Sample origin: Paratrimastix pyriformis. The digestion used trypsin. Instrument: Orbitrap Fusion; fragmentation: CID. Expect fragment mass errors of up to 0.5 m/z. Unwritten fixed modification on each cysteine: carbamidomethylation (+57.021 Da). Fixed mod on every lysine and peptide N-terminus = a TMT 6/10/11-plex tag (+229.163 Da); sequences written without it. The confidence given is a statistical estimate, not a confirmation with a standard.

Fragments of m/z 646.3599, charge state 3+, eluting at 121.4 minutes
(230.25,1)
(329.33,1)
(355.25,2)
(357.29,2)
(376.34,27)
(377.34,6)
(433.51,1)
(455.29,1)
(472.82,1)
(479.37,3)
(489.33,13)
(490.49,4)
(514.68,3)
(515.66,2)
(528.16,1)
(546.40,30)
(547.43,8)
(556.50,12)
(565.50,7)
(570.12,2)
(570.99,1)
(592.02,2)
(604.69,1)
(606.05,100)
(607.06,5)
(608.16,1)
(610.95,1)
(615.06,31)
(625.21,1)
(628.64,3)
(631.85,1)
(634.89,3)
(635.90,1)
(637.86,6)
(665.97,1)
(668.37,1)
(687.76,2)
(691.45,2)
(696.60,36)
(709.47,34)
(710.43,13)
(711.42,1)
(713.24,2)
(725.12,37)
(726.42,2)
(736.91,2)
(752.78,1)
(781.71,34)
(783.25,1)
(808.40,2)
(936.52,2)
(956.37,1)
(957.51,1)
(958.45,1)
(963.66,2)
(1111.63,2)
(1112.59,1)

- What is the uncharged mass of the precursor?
  With 1.00728 as the proton mass, (m/z − 1.00728) × 3 = 1936.058 Da.

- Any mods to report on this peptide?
  Negative.

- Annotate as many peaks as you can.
  606.05 -> b8-H2O(2+); 725.12 -> b10(2+); 696.60 -> b9(2+); 781.71 -> b11(2+); 709.47 -> y4; 615.06 -> b8(2+); 546.40 -> y3; 376.34 -> y1; 489.33 -> y2; 710.43 -> y4+i; 556.50 -> b7-H2O(2+) or b2; 565.50 -> b7(2+); 377.34 -> y1+i; 490.49 -> y2+i; 514.68 -> b6(2+); 479.37 -> b5(2+); 355.25 -> y4(2+)

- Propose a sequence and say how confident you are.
  YYQCIATVYGLK (99%)

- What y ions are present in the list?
  y1, y2, y3 and y4.

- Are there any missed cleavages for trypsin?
  There are none.

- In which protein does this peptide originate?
  N-alpha-acetyltransferase 25 (PAPYR_5013, A0ABQ8UIZ6), residues 514 to 525.

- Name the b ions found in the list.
  b5, b6, b7, b8, b9, b10 and b11.